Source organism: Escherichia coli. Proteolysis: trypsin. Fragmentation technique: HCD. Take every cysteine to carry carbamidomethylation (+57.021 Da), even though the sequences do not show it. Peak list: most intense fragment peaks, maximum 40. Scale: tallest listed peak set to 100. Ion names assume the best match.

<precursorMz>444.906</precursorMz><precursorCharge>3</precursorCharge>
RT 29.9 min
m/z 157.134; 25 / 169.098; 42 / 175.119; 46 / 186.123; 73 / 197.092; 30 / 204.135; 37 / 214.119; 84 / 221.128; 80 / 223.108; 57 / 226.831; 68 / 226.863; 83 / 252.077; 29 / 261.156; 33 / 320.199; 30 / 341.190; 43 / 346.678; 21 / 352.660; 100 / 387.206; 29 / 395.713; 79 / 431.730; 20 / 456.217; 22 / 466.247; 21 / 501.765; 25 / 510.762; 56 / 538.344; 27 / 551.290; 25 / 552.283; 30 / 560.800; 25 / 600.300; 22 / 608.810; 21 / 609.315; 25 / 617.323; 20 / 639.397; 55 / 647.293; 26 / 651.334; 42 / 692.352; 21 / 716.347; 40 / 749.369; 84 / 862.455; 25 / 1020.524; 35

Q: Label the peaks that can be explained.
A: a2 (186.12), b2-NH3 (197.09), y2 (204.14), b2 (214.12), y3 (341.19), y6++ (346.68), y8++ (431.73), y4 (456.22), y10-H2O++ (501.77), y10++ (510.76), y11-H2O++ (551.29), y12-NH3++ (608.81), y12-NH3++ isotope (609.32), y12++ (617.32), y6 (692.35), y7 (749.37), y8 (862.46), y10 (1020.52)

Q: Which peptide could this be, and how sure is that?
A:
  VNVGTIGHVDHGK (confident, 99%)